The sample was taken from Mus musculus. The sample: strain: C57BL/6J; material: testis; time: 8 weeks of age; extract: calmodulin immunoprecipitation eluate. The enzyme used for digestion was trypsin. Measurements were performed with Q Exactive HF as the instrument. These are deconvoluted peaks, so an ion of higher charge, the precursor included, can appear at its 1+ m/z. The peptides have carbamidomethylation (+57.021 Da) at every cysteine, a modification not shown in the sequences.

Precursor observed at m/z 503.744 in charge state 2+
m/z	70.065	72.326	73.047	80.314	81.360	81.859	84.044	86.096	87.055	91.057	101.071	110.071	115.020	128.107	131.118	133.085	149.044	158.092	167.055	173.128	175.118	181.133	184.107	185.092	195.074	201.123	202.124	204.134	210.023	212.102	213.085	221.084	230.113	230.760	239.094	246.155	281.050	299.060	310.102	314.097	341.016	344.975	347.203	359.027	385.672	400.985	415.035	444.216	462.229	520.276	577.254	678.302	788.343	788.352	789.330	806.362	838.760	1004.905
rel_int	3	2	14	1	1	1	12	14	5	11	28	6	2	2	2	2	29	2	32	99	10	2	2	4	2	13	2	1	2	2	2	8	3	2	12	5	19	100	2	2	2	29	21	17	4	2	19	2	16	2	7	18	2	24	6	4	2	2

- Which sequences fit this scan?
  SLQTDDTAR
Assignment confidence: 0.99
Competing matches: none close

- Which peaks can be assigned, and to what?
  175.12 -> y1 | 246.16 -> y2 | 347.20 -> y3 | 462.23 -> y4 | 577.25 -> y5 | 678.30 -> y6 | 806.36 -> y7 | 201.12 -> b2 | 158.09 -> y1-NH3 | 444.22 -> y4-H2O | 788.35 -> y7-H2O | 789.33 -> y7-NH3 | 173.13 -> a2 | 84.04 -> imm. Q-NH3 | 86.10 -> imm. L/I | 101.07 -> imm. Q | 202.12 -> b2 isotope

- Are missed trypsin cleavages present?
  Missed sites: 0.

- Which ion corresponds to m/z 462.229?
  Identity of m/z 462.229: y4 - the last 4 residues (DTAR), charge 1+.

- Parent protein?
  Ig heavy chain V region MOPC 141 (P01819), residues 103 to 111; number of other genes with the same peptide: 7.